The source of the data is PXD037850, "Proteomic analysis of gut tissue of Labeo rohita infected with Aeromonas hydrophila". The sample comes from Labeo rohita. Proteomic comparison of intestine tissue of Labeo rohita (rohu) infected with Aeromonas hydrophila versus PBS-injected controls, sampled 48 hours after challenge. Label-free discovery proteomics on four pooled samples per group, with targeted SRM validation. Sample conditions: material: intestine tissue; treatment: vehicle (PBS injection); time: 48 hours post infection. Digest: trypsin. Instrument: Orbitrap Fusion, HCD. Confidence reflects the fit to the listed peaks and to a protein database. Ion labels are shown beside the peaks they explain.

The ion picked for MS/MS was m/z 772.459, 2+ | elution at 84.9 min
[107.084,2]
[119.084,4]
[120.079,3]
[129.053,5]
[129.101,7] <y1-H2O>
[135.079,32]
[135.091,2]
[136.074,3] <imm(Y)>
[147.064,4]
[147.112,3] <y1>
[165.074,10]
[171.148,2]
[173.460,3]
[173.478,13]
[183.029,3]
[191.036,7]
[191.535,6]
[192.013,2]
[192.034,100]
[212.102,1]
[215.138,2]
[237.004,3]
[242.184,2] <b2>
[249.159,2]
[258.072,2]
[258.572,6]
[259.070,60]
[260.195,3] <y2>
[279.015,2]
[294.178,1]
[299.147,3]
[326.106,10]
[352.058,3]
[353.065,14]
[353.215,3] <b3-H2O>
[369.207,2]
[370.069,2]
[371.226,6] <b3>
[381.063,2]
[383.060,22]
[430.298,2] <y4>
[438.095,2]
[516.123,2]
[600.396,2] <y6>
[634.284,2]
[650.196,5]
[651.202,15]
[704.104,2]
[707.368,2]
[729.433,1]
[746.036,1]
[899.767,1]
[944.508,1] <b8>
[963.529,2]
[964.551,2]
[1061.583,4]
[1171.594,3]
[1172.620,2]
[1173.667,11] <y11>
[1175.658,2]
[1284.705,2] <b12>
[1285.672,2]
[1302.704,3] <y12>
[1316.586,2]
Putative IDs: {"KLEPIYAEVAGLLK": "90%"}
Modified residues: none
Elemental formula: C73H122N16O20
Theoretical neutral mass: 1542.9021 Da
Share of listed intensity explained: 11%
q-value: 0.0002
Source protein: Protein disulfide-isomerase (H4Q32_005533, A0ABQ8N100)
Location: 98-111
Neutral mass: 1542.903 Da
Order taken from the database: K1-L2, P4-E8, V9-A10, G11-L12